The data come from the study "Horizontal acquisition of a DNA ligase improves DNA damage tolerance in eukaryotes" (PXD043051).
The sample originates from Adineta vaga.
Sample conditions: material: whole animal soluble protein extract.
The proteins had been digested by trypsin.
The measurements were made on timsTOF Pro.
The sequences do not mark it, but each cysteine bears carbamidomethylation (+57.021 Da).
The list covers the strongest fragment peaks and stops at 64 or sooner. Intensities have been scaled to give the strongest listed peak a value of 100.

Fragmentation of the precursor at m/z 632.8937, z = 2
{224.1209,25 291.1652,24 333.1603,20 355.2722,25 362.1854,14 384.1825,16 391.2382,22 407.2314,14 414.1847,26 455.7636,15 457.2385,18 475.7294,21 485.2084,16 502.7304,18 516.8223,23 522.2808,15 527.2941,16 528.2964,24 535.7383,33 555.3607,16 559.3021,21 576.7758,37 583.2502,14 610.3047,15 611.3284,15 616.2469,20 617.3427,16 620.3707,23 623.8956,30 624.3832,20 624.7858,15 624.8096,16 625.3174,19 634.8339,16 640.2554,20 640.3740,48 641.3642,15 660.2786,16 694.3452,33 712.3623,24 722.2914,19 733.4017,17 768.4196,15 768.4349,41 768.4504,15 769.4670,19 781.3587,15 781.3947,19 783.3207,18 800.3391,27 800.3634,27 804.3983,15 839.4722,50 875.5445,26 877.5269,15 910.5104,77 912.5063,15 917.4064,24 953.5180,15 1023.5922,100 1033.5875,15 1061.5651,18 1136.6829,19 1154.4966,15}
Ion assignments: 291.1652: y(3) +GSK; 527.2941: y(5) +HV; 640.3740: y(6) +L; 768.4349: y(7) +Q; 839.4722: y(8) +A; 910.5104: y(9) +A; 455.7636: y(9)++; 1023.5922: y(10) +L; 1136.6829: y(11) +I; 355.2722: b(3) +KIL; 875.5445: b(8); 624.3832: precursor-NH3++
Suggested sequence: KILAAQLHVGSK
Match probability: 99%
Close rivals: -
PTMs: none | Elemental formula: C57H101N17O15 | Calculated mass: 1263.7663 Da | Explained intensity: 31% | Backbone bonds with an ion: 9 of 11 | Observed mass: 1263.773 Da | Cleavage: one end was not made by the enzyme